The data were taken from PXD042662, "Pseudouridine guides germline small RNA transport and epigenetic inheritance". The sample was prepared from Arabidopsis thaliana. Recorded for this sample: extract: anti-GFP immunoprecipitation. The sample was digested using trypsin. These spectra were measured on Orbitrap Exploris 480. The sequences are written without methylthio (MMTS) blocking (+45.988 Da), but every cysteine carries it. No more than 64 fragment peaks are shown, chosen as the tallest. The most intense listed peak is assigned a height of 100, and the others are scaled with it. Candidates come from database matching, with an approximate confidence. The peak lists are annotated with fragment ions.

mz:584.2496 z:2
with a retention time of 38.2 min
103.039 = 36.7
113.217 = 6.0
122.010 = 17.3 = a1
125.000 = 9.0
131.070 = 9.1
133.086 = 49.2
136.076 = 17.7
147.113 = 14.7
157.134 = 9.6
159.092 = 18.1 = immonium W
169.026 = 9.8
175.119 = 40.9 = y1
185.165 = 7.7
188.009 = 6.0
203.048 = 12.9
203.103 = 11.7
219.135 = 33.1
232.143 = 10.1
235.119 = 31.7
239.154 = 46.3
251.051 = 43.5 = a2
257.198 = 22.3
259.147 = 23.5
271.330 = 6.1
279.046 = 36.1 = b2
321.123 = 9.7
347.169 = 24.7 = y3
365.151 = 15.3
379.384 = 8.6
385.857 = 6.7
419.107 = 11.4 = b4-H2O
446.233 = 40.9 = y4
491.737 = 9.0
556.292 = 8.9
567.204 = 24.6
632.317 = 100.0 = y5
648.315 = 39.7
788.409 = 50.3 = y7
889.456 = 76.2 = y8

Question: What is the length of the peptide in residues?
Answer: Residue count: 10.

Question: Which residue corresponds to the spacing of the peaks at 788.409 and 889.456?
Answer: With a residue mass of 101.048, threonine (T) matches the gap of 101.047.

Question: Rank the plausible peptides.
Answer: CETGVWVGDR
Certainty: 99%

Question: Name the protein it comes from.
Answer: Octanoyltransferase LIP2, mitochondrial (LIP2, Q9SXP7), residues 134 to 143.

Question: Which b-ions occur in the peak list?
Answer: b2.

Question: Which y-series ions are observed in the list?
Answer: y1, y3, y4, y5, y7 and y8.

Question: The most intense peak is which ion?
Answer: m/z 632.317 corresponds to y5, i.e. the last 5 residues (WVGDR), charge 1+.